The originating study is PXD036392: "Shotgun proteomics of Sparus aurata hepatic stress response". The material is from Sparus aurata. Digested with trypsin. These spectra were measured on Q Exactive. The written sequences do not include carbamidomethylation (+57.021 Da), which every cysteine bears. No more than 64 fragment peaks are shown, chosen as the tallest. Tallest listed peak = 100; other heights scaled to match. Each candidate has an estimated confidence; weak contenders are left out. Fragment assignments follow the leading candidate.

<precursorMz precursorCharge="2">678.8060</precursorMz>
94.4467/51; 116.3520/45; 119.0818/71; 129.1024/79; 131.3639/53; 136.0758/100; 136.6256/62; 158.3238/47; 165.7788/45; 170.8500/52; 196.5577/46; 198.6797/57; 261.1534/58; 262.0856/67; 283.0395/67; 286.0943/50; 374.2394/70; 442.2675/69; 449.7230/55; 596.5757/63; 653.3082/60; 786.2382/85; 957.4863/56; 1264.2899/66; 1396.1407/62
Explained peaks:
261.15  y2
374.24  y3
262.09  b2
129.10  y1-H2O
Candidates: {"TCNSMNQFINK": "90%"}
Modified residues: only the fixed ones | Chemical formula: C55H89N17O19S2 | Theoretical neutral mass: 1355.5962 Da | Precursor mass error: +0.9 ppm | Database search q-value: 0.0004 | Protein: COP9 signalosome complex subunit 6 (COPS6, A0A671Y379)